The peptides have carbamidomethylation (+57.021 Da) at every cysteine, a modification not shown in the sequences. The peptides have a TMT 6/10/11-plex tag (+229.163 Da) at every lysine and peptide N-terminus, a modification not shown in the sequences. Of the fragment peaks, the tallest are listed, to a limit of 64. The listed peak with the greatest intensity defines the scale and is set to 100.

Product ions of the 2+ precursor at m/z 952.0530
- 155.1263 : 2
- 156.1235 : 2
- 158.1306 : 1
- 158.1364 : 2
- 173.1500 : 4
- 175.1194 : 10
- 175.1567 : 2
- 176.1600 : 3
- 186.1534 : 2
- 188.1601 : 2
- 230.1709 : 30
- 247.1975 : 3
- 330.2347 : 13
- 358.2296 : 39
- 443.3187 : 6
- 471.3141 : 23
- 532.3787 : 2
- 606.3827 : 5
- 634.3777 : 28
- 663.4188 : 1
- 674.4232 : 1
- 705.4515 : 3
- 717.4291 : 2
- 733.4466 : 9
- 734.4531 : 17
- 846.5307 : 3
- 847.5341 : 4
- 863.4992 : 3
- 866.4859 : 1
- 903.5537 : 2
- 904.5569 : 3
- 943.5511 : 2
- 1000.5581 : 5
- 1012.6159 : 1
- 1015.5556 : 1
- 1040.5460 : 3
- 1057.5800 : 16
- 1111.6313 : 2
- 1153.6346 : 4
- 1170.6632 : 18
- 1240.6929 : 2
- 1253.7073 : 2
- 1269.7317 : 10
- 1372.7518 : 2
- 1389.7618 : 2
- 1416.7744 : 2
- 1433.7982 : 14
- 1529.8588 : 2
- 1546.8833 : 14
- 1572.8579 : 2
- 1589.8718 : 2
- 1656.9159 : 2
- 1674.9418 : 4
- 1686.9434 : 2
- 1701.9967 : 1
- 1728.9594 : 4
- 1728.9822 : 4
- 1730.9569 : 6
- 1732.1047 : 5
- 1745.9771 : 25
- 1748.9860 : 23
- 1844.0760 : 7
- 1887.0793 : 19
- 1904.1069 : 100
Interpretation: QLYVLGHEAMKR [confident, 99%]
Modified residues: only the fixed ones
Calculated monoisotopic mass: 1902.0915 Da
Precursor error: -0.0 ppm
Share of listed intensity explained: 49%
Backbone bonds with an ion: 11 of 11
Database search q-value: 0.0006
From protein: Ubiquitin-like modifier-activating enzyme 1 (UBA1, P22314)
Residues: 58-69
Organism: Homo sapiens
Precursor neutral mass: 1902.091 Da
Order not shown by the fragments: none
Fragment matches: [(175.12, "y1"), (230.17, "intact tag"), (330.23, "a1"), (358.23, "b1"), (443.32, "a2"), (471.31, "b2"), (532.38, "y2"), (606.38, "a3"), (634.38, "b3"), (663.42, "y3"), (705.45, "a4"), (717.43, "y4-NH3"), (733.45, "b4"), (734.45, "y4"), (846.53, "b5"), (863.50, "y5"), (903.55, "b6"), (943.55, "prec-NH3++"), (1000.56, "y6"), (1040.55, "y7-NH3"), (1057.58, "y7"), (1153.63, "y8-NH3"), (1170.66, "y8"), (1240.69, "b9"), (1269.73, "y9"), (1728.98, "b11")]

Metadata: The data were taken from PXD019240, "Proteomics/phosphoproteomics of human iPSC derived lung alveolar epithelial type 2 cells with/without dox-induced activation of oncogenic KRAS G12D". Species sampled: Homo sapiens. Proteolysis: trypsin. Acquisition instrument: Q Exactive HF-X. Fragment m/z values are singly charged equivalents where a charge could be assigned, and as recorded otherwise.